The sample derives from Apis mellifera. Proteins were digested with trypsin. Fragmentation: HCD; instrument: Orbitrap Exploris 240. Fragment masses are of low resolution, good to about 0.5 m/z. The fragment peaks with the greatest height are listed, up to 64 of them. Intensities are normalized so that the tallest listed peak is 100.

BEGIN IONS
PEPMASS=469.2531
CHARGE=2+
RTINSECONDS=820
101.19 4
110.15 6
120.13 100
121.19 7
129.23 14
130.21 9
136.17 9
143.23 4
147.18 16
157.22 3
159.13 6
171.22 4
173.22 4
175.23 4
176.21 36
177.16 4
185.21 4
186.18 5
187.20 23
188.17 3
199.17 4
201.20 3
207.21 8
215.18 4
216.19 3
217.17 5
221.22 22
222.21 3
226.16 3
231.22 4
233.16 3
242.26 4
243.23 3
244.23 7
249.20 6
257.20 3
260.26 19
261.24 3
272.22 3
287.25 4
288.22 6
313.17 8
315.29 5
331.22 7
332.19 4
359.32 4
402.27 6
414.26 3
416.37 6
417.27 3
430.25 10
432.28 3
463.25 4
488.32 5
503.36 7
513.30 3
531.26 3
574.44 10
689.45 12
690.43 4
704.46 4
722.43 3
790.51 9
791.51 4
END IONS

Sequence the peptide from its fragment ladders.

A neutral mass of 936.492 Da follows from the precursor at m/z 469.2531 with charge 2+.

y series, C-terminal residue first, counted from water plus a proton (19.018):
y1 147.18: +128.16 = K/Q
y2 260.26: +113.08 = L/I
y3 359.32: +99.06 = V
y4 416.37: +57.05 = G
y5 503.36: +86.99 = S
y6 574.44: +71.08 = A
y7 689.45: +115.01 = D
y8 790.51: +101.06 = T
From the last y ion up to MH+: 146.99 = F

b series | from N-terminus | start H+ (1.007):
b2 249.20: +248.19 = a gap (could be F + T, or M(+15.99) + T, in either order)
b? 791.51: +542.31 = a gap (residues unknown)
The gap from the last b ion to the whole peptide (MH+, less water) is 127.98, which corresponds to K/Q

The matched peptide reads FTDASGVIK and has a calculated mass of 936.492 Da. The ladders do not distinguish L from I or K from Q.

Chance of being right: 99%
Fragment matches: y1 147.18 | y2 260.26 | y3 359.32 | y4 416.37 | y5 503.36 | y6 574.44 | y7 689.45 | y8 790.51 | b2 249.20 | b8 791.51 | y1-H2O 129.23 | y2-H2O 242.26 | b2-H2O 231.22 | a2 221.22 | y7 isotope 690.43